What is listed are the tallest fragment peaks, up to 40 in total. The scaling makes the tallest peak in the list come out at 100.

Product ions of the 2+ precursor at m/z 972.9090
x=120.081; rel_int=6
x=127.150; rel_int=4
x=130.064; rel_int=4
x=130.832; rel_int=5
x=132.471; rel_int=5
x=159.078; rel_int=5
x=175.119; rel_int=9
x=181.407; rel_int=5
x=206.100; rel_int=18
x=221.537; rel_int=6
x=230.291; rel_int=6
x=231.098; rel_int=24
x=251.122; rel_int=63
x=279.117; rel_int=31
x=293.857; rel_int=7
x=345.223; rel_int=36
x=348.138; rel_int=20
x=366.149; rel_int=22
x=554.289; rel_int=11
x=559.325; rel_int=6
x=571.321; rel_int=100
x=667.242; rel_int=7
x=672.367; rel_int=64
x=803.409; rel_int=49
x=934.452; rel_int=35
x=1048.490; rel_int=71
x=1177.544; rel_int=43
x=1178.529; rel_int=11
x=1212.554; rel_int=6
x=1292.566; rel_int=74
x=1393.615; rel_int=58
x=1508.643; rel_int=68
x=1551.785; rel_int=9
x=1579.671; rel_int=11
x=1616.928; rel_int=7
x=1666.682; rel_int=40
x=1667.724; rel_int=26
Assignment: MFSADTDENMMTPEGLR 99%
Modified residues: none | Precursor error: -1.5 ppm | Explained intensity: 84% | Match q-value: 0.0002 | Taxon: Trichoplusia ni | Measured neutral mass: 1943.803 Da
What each peak is: [(175.12, "y1"), (345.22, "y3"), (571.32, "y5"), (672.37, "y6"), (803.41, "y7"), (934.45, "y8"), (1048.49, "y9"), (1177.54, "y10"), (1292.57, "y11"), (1393.62, "y12"), (1508.64, "y13"), (1579.67, "y14"), (1666.68, "y15"), (279.12, "b2"), (366.15, "b3"), (554.29, "y5-NH3"), (348.14, "b3-H2O"), (251.12, "a2"), (159.08, "int. SA"), (120.08, "imm F")]

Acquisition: Species listed for the study: Spodoptera frugiperda and Trichoplusia ni. Conditions of this sample: strain: High Five; material: cells; extract: tryptic peptides, high pH reversed-phase prefractionated; method: MaxQuant Andromeda peak list, HCD FTMS. Proteolytic enzyme: trypsin. Multiply charged fragments may be listed at their singly charged m/z, since the data were charge-deconvoluted.